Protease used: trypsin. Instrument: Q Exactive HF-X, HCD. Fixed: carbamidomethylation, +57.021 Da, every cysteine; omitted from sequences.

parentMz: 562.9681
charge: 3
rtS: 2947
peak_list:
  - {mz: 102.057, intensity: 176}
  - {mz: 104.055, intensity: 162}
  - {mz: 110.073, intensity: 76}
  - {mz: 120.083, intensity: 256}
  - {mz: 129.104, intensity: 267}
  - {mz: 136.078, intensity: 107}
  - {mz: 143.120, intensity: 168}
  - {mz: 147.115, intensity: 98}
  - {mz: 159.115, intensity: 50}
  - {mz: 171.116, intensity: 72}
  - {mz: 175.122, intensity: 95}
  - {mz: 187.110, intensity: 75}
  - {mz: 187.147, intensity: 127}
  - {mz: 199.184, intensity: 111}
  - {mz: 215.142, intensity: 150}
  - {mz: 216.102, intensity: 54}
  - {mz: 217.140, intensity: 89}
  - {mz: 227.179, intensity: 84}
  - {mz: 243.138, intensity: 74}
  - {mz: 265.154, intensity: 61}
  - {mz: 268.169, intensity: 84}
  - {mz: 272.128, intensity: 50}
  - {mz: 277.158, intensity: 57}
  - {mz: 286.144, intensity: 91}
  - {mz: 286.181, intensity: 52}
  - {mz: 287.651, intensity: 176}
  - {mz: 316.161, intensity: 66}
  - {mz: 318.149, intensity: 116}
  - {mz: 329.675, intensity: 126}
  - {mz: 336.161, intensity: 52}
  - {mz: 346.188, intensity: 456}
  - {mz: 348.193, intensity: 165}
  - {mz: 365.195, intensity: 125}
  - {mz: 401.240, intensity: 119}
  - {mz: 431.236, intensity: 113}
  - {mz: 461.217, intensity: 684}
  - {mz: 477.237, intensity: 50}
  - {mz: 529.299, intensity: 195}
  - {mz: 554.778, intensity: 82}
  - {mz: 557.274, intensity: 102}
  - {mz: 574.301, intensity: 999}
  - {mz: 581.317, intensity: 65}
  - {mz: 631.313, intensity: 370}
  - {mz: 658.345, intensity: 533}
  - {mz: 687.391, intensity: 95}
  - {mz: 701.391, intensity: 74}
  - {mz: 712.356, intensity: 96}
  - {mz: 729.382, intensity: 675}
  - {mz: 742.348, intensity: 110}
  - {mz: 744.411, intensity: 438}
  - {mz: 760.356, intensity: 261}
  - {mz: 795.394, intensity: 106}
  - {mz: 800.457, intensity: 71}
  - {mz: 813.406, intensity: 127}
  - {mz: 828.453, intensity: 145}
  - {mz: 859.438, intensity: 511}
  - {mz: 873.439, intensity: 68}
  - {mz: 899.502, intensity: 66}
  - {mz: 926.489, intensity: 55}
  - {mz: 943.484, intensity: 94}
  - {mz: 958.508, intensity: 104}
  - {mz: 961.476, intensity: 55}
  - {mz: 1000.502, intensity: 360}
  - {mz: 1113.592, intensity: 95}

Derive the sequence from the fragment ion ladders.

The precursor's neutral mass is 1685.882 Da, given m/z 562.9681 and charge 3+.

y series, C-terminal end first, starting from the mass of water plus a proton (19.018):
y1 175.122: +156.104 = R
y3 346.188: +171.066 = a mass that would fit G + N
y4 461.217: +115.029 = D
y5 574.301: +113.084 = L/I
y6 687.391: +113.090 = L/I
y7 744.411: +57.020 = G
y8 859.438: +115.027 = D
y9 958.508: +99.070 = V
Subtracting the last y ion from MH+: 728.38 = residues not identified by this step

Start at 1.007 (a proton) and follow the b series from the N-terminus:
b ion 401.240: +400.233 = residues not identified by this step
b ion 529.299: +128.059 = Q
b ion 658.345: +129.046 = E
b ion 729.382: +71.037 = A
b ion 828.453: +99.071 = V
b ion 943.484: +115.031 = D
b ion 1000.502: +57.018 = G
b ion 1113.592: +113.090 = L/I

Putting the steps together: (400.233 Da)QEAVDGLLD(171.066 Da)R. This is not a full sequence. L stands for leucine or isoleucine, which have the same mass.

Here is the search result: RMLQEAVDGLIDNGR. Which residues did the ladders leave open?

The gap of 400.233 is RML, calculated 400.226.
The gap of 171.066 is NG, calculated 171.064.
Total: 1685.852 Da calculated, 1685.882 Da from the precursor.

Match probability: 99%
Marked peaks:
  102.057 imm(E)
  104.055 imm(M)
  143.120 AV-CO internal
  171.116 AV internal
  175.122 y1
  199.184 LI-CO internal
  227.179 LI internal
  265.154 b4²⁺
  272.128 VDG internal
  286.144 AVD internal
  287.651 y5²⁺
  329.675 b5²⁺
  346.188 y3
  365.195 b6²⁺
  401.240 b3
  461.217 y4
  529.299 b4
  557.274 y5-NH3
  574.301 y5
  658.345 b5
  687.391 y6
  701.391 a6
  712.356 b6-NH3
  729.382 b6
  744.411 y7
  800.457 a7
  828.453 b7
  859.438 y8
  943.484 b8
  958.508 y9
  1000.502 b9
  1113.592 b10